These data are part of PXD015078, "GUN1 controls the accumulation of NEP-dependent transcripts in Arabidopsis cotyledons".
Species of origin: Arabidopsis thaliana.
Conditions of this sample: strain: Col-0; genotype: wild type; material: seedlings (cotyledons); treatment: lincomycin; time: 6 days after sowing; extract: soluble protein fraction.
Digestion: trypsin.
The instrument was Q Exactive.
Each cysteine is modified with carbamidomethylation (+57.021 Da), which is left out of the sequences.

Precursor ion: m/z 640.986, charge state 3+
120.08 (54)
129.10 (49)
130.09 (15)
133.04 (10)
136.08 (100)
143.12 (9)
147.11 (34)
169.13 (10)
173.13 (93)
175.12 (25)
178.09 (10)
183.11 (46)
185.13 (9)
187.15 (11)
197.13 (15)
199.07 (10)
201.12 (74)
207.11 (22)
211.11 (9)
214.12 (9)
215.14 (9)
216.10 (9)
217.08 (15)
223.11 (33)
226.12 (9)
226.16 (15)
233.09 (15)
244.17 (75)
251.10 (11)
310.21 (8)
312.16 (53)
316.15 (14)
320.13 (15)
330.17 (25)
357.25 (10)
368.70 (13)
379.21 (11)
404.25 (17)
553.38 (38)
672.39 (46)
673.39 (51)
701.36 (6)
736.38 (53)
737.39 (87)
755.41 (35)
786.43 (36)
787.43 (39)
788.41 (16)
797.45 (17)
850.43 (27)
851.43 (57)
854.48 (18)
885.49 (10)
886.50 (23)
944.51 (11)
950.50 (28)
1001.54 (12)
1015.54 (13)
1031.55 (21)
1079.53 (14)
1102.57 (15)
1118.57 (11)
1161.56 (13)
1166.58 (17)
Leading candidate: SLIANTCCFVN(deam)HVTGVK
How sure: fairly confident
PTMs: deamidation on N11
Molecular formula: C82H133N23O26S2
Explained intensity: 33%
Backbone bonds with an ion: 7 of 16
Precursor neutral mass: 1919.936 Da
Residues whose order the peaks leave open: S1-L2, I3-C7, N11-V13, T14-V16
Assignments:
173.13  a2
737.39  y7-18
201.12  b2
120.08  imm(F)
129.10  y1-18
183.11  b2-18
755.41  y7
147.11  y1
854.48  y8
404.25  y4
130.09  y1-17
1161.56  y10
1001.54  y9
133.04  imm(C(cam))